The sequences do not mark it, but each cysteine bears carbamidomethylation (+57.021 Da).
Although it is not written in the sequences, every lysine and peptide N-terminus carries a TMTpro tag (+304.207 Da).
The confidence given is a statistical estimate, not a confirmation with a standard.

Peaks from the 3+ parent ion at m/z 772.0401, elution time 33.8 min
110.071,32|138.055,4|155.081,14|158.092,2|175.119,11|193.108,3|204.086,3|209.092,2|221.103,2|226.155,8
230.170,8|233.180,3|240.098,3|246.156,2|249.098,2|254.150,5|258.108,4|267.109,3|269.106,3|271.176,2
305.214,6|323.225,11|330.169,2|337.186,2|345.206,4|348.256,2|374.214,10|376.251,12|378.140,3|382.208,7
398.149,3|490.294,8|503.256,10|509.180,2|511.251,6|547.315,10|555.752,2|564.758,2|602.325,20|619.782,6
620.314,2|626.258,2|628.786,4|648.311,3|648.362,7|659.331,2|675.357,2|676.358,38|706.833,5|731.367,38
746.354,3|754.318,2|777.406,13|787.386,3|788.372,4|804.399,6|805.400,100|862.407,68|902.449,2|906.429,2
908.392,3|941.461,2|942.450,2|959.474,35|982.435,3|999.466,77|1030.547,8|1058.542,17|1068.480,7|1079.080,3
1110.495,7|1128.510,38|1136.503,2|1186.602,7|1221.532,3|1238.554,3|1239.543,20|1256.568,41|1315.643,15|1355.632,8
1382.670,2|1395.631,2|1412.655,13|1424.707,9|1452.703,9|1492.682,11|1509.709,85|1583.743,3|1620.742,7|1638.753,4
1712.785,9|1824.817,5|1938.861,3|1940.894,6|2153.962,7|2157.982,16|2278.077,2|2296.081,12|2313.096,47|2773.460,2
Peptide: ANGEEPGVQEHMEVEQAR
Certainty: very strong, 99%
Not ruled out: none
Mods: only the fixed ones; Elemental formula: C89[13C]7H153N27[15N]2O35S; Precursor mass error: +0.2 ppm; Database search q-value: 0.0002; Organism: Rattus norvegicus; Order not fixed by the main ion series: none
Peak identities:
* 110.071 = imm(H)
* 155.081 = internal-PG
* 158.092 = y1-NH3
* 175.119 = y1
* 240.098 = internal-QE-H2O
* 246.156 = y2
* 249.098 = internal-EH-H2O
* 254.150 = internal-PGV
* 258.108 = internal-QE
* 267.109 = internal-EH
* 269.106 = internal-HM
* 305.214 = tag ion
* 348.256 = a1
* 374.214 = y3
* 376.251 = b1
* 382.208 = internal-PGVQ
* 398.149 = internal-EHM
* 490.294 = b2
* 503.256 = y4
* 511.251 = internal-PGVQE
* 547.315 = b3
* 555.752 = y9-H2O²⁺
* 564.758 = y9²⁺
* 602.325 = y5
* 619.782 = y10-H2O²⁺
* 628.786 = y10²⁺
* 648.311 = internal-PGVQEH
* 648.362 = a4
* 659.331 = b4-NH3
* 676.358 = b4
* 706.833 = y12²⁺
* 731.367 = y6
* 746.354 = y13-H2O²⁺
* 777.406 = a5
* 787.386 = b5-H2O
* 788.372 = b5-NH3
* 805.400 = b5
* 862.407 = y7
* 902.449 = b6
* 906.429 = b14²⁺
* 941.461 = b7-H2O
* 942.450 = b7-NH3
* 959.474 = b7
* 982.435 = y8-NH3
* 999.466 = y8
* 1030.547 = a8
* 1058.542 = b8
* 1110.495 = y9-H2O
* 1128.510 = y9
* 1186.602 = b9
* 1238.554 = y10-H2O
* 1239.543 = y10-NH3
* 1256.568 = y10
* 1315.643 = b10
* 1355.632 = y11
* 1395.631 = y12-NH3
* 1412.655 = y12
* 1424.707 = a11
* 1452.703 = b11
* 1492.682 = y13-NH3
* 1509.709 = y13
* 1583.743 = b12
* 1620.742 = y14-H2O
* 1638.753 = y14
* 1712.785 = b13
* 1824.817 = y16
* 1938.861 = y17
* 1940.894 = b15

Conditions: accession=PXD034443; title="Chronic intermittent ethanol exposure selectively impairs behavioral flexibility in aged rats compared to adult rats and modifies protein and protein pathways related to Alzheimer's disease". The origin of the sample is Rattus norvegicus. The sample: material: hippocampus; time: young adult (8 weeks old at start); tmt mix: ethanol gavage and water gavage rats; fraction: 23. Proteolysis: trypsin. Which instrument? Q Exactive HF.